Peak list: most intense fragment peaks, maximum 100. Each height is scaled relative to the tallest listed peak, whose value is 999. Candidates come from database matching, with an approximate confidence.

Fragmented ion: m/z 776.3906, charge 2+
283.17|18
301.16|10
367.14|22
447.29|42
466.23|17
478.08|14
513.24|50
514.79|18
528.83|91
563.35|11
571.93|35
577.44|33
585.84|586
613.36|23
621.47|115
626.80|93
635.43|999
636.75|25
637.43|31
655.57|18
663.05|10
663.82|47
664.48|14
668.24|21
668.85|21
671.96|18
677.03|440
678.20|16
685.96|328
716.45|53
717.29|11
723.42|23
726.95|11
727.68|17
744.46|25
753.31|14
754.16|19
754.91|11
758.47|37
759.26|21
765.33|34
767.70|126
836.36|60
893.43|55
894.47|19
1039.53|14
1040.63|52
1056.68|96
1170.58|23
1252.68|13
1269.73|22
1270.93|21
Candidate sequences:
#1 [+229.1629]-HVGNQQYNVTY | near certain, 99%
PTMs: a TMT 6/10/11-plex tag on the N-terminus | Molecular formula: C66[13C]4H103N18[15N]O21 | Error: -0.9 ppm | Bonds covered: 8 of 10 | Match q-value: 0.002 | Protein match: Filamin-B (FLNB, O75369) | Measured neutral mass: 1550.767 Da | Specificity: one end was not made by the enzyme | Residues the ladder does not order: V2-N4
Interpreted peaks:
b9++	635.43
b8++	585.84
b10-H2O++	677.03
b10++	685.96
precursor-H2O++	767.70
b7	1056.68
b9-NH3++ or b9-H2O++	626.80
b7++	528.83
b6	893.43
b6++	447.29
b5	765.33
b4	637.43
b8	1170.58
b9	1269.73
b1	367.14
b6 iso1	894.47
y2	283.17

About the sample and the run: Origin (species): Homo sapiens. Experimental condition: material: cells (streptavidin-enriched proximity-labeled proteins); genotype: doxycycline-inducible AT1R-APEX overexpression; extract: biotin-streptavidin enrichment; method: TMT multiplexed labeling, Orbitrap. Digestion protease: trypsin. Dissociation method: CID. Fragment tolerance: 0.5 m/z.